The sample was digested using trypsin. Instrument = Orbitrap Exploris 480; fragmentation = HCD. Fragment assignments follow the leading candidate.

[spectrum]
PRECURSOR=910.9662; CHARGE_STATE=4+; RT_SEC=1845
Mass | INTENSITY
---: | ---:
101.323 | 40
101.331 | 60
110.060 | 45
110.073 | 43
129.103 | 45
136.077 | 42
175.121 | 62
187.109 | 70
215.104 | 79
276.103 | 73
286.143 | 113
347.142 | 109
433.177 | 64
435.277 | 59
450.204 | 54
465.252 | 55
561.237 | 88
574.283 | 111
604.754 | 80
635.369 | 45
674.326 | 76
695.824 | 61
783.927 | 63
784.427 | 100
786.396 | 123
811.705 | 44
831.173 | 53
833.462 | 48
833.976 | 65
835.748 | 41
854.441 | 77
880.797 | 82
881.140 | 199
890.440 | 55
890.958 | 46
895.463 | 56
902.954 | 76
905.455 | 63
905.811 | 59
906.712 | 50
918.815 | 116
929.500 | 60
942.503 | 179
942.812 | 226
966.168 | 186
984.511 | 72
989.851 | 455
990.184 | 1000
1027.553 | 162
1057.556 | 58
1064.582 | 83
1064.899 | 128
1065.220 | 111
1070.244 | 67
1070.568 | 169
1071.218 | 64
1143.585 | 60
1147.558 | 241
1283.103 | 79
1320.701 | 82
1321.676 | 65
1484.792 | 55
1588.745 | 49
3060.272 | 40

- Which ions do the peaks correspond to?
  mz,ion
175.12,y1
435.28,y3
929.50,y7
465.25,y7++
1057.56,y8
635.37,y10++
783.93,y13++
833.46,y14++
1320.70,y22++
880.80,y22+++
918.82,y23+++
942.50,y24+++
966.17,y25+++
989.85,y26+++
1027.55,y27+++
1070.24,y28+++
215.10,b2
286.14,b3
433.18,b4
561.24,b5
674.33,b6
187.11,a2
906.71,precursor-NH3++++
347.14,int(AM[Oxidation]Q)
110.07,immonium H
136.08,immonium Y
784.43,y13++ isotope
990.18,y26+++ isotope

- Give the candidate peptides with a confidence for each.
  * DVAM[Oxidation]QIAAANPQYVSREDVPAEVLQHNKDIFR (0.99)